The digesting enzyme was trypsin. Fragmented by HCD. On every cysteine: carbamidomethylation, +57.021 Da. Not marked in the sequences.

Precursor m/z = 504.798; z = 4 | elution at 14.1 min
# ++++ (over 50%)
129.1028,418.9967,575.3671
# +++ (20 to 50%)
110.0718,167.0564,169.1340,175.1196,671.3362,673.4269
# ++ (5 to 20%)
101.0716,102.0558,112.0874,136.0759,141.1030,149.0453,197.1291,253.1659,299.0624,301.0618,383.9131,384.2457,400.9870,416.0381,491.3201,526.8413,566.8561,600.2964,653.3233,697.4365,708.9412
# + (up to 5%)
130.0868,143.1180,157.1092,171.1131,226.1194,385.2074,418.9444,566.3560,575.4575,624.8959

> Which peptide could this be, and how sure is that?
* TPVSSQAPVPAKRPIKPSR 0.99

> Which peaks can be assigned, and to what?
175.1196 y(1)
697.4365 y(6)
491.3201 y(8)^2
526.8413 y(9)^2
575.3671 y(10)^2
383.9131 y(10)^3
624.8959 y(11)^2
673.4269 y(12)^2
708.9412 y(13)^2
385.2074 b(4)
600.2964 b(6)
671.3362 b(7)
157.1092 y(1)-H2O
566.3560 y(10)-H2O^2
566.8561 y(10)-NH3^2
653.3233 b(7)-H2O
171.1131 a(2)
169.1340 internal PV-CO
197.1291 internal PV
101.0716 immonium Q
112.0874 immonium R-NH3
384.2457 y(10)^3 isotope

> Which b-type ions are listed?
b4, b6 and b7.

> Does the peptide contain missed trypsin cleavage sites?
Yes, 1; the enzyme did not cut after K12.

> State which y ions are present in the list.
y1, y6, y8, y9, y10, y11, y12 and y13.

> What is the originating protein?
Phosphatidylinositol 3,4,5-trisphosphate 5-phosphatase 1 (INPP5D, Q92835), residues 1108 to 1126.